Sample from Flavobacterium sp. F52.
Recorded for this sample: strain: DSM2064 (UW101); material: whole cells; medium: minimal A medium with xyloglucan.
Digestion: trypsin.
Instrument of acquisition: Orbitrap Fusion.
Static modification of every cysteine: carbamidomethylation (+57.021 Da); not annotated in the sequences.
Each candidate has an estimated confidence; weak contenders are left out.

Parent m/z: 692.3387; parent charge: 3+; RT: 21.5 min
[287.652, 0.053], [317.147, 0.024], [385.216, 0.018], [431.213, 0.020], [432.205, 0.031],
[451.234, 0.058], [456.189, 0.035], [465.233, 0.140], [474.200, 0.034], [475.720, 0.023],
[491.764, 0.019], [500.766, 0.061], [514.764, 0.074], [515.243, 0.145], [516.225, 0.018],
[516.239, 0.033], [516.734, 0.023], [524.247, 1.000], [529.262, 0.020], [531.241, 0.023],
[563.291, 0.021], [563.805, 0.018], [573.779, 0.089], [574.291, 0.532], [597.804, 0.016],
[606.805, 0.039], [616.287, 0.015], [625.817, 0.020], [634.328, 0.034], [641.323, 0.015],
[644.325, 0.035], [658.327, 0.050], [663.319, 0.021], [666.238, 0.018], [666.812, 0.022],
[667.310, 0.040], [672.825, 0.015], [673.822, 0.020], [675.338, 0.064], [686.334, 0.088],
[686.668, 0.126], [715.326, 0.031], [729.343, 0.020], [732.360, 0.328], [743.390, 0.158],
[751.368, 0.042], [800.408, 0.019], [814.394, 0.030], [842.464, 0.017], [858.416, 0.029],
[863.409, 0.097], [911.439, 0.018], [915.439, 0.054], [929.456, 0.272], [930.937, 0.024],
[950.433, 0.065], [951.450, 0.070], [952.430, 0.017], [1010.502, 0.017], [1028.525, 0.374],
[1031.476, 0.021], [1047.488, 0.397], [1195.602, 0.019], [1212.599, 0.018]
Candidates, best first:
1. ITKDDAVN[Deamidated]AVPSMGTPTGGSR (prob. 99%)
Chemical formula: C85H143N25O33S
Theoretical neutral mass: 2074.0001 Da
Mass error: -2.8 ppm
Bonds covered: 11 of 20
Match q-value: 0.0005
Peak assignments: y6^2 at 287.652 | y9^2 at 432.205 | b9^2 at 465.233 | int PSMGT at 474.200 | y10^2 at 475.720 | b10^2 at 514.764 | y11-H2O^2 at 515.243 | y11^2 at 524.247 | b11^2 at 563.291 | y12^2 at 573.779 | y6 at 574.291 | b12-H2O^2 at 597.804 | b12^2 at 606.805 | b6 at 644.325 | b13-H2O^2 at 663.319 | y14^2 at 666.812 | y7 at 675.338 | prec-H2O^3 at 686.334 | prec-NH3^3 at 686.668 | y8-NH3 at 715.326 | y8 at 732.360 | b7 at 743.390 | b15^2 at 751.368 | b8 at 858.416 | y9 at 863.409 | b9-H2O at 911.439 | b9 at 929.456 | y19^2 at 930.937 | y10 at 950.433 | b10-H2O at 1010.502 | b10 at 1028.525 | y11 at 1047.488 | b12 at 1212.599